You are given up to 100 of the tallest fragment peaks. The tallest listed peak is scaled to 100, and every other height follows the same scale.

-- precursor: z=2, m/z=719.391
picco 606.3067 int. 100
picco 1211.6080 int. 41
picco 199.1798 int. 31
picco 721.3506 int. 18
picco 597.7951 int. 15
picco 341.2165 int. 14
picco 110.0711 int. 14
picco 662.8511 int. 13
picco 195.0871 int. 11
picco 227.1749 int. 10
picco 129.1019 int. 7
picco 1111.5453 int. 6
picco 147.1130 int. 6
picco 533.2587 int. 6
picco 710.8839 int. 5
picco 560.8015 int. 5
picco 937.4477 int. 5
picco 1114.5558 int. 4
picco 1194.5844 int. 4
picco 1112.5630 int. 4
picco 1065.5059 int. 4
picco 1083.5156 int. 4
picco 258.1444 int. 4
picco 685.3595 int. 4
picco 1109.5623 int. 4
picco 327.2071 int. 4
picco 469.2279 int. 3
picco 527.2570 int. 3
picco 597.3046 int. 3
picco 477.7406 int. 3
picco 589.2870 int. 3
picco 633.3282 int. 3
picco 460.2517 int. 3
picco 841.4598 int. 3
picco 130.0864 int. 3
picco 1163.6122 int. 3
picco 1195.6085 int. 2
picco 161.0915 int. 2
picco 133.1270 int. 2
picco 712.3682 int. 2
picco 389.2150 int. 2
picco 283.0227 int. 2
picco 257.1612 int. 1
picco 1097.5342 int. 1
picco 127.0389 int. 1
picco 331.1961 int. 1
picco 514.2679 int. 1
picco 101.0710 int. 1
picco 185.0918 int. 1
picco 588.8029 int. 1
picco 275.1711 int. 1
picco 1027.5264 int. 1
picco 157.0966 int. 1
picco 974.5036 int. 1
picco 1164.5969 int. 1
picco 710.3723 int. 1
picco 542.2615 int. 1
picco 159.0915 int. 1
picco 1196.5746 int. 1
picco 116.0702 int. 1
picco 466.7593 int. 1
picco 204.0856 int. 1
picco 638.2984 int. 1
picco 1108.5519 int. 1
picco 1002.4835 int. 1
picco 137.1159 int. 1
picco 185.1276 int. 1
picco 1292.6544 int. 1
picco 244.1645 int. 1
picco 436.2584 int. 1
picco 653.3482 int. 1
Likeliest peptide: ILPSGERPQANQK
P(correct): 99%
Runners-up: none
Calculated monoisotopic mass: 1436.7736 Da | Intensity explained: 66% | Bonds covered: 10 of 12 | Taxon: Homo sapiens | Order taken from the database: G5-E6, P8-Q9
Peak labels: 101.07 (imm. Q), 129.10 (y1-H2O), 130.09 (y1-NH3), 147.11 (y1), 157.10 (int(PS-CO)), 185.09 (int(PS)), 199.18 (a2), 227.17 (b2), 257.16 (y2-H2O), 258.14 (y2-NH3), 275.17 (y2), 389.22 (y3), 460.25 (y4), 514.27 (y9²⁺), 527.26 (int(PSGER)), 597.30 (y11-H2O²⁺), 597.80 (y11-NH3²⁺), 606.31 (y11²⁺), 662.85 (y12²⁺), 685.36 (y6), 710.88 (precursor-NH3²⁺), 841.46 (y7), 1027.53 (y9), 1097.53 (y10-NH3), 1114.56 (y10), 1163.61 (b11), 1194.58 (y11-NH3), 1211.61 (y11)

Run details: Sample: Homo sapiens. Sample conditions: material: cultured cells; method: SILAC triplex (light, medium, heavy), Q Exactive HCD DDA; mixed cell types: embryonic stem cells, embryonic stem cell-derived MSC, bone marrow-derived MSC; extract: chromatin-bound protein fraction; fraction: 12. Fragmentation: HCD.